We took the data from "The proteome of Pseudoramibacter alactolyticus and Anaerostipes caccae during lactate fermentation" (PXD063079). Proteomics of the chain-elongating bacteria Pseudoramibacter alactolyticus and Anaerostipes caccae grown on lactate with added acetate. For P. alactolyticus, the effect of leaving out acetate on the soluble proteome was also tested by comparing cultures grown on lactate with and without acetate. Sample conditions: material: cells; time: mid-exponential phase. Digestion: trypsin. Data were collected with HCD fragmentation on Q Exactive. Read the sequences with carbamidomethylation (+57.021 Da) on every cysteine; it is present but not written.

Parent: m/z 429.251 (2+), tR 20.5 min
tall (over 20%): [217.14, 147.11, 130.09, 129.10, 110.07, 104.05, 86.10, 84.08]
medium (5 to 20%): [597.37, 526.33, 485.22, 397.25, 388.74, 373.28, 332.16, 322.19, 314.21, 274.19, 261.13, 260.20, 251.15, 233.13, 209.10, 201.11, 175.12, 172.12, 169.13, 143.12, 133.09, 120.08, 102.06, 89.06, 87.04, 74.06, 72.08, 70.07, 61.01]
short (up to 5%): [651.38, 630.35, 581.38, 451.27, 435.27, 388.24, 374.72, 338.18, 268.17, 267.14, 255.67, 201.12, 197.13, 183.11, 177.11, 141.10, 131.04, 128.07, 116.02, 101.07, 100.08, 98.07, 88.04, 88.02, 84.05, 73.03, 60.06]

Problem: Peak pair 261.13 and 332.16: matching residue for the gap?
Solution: That is a gap of 71.03, so it matches alanine (A) (residue mass 71.04).

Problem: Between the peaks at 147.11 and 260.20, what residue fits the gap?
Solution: The gap is 113.09, which matches leucine or isoleucine (L/I), residue mass 113.08.

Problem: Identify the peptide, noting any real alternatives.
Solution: M[Oxidation]LAH[Oxidation]LLK [90%]

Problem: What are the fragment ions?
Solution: y1 147.11, y2 260.20, y3 373.28, y4 526.33, y5 597.37, b2 261.13, b3 332.16, b4 485.22, y1-18 129.10, y1-17 130.09, b2-64 197.13, b3-64 268.17, a2 233.13, prec-64^2 397.25, internal H[Oxidation]L 267.14, internal LAH[Oxidation] 338.18, internal LAH[Oxidation]L 451.27, immonium K-17 84.08, immonium L/I 86.10, immonium M 104.05, immonium H 110.07

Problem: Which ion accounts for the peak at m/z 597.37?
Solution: That peak, m/z 597.37, is y5: the last 5 residues (AHLLK), charge 1+.

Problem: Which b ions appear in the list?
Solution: b2, b3 and b4.

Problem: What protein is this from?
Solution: Glyceraldehyde-3-phosphate dehydrogenase (gap, B0MGD3, Anaerostipes caccae), residues 56 to 62; the same sequence is also encoded elsewhere (other genes: 1).